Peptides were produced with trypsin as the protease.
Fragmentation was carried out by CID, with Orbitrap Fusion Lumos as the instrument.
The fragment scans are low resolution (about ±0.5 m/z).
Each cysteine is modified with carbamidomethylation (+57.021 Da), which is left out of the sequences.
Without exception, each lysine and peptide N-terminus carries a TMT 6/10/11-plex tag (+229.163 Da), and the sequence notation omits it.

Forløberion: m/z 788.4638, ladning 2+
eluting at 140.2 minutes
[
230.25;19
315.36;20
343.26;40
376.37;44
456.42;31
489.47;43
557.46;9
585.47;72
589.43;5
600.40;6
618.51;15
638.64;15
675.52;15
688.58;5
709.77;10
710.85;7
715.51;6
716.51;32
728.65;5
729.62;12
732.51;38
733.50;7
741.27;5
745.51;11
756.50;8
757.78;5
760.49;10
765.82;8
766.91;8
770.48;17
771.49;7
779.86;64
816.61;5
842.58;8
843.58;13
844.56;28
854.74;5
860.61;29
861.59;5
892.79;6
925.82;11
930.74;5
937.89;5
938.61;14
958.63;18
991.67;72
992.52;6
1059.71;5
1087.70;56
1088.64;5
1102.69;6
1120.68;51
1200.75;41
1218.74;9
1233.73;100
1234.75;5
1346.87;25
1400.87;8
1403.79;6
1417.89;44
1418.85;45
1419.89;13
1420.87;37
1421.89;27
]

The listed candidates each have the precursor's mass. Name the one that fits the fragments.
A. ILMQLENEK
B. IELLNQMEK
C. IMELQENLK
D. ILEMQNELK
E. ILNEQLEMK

ILEMQNELK (D). The b and y ions that match come to 8 for A, 6 for B, 11 for C, 16 for D and 6 for E.

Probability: 99%
Fragment annotation:
ion	m/z
a1	315.36
b1	343.26
y1	376.37
b2	456.42
y2	489.47
a3	557.46
b3	585.47
y3-H2O	600.40
y3	618.51
a4	688.58
y4-NH3	715.51
b4	716.51
y4	732.51
y4 iso1	733.50
p-H2O^2	779.86
a5	816.61
y5-H2O	842.58
y5-NH3	843.58
b5	844.56
y5	860.61
y5 iso1	861.59
b6	958.63
y6	991.67
y6 iso1	992.52
a7	1059.71
b7	1087.70
b7 iso1	1088.64
y7-H2O	1102.69
y7	1120.68
b8	1200.75
y8	1233.73
y8 iso1	1234.75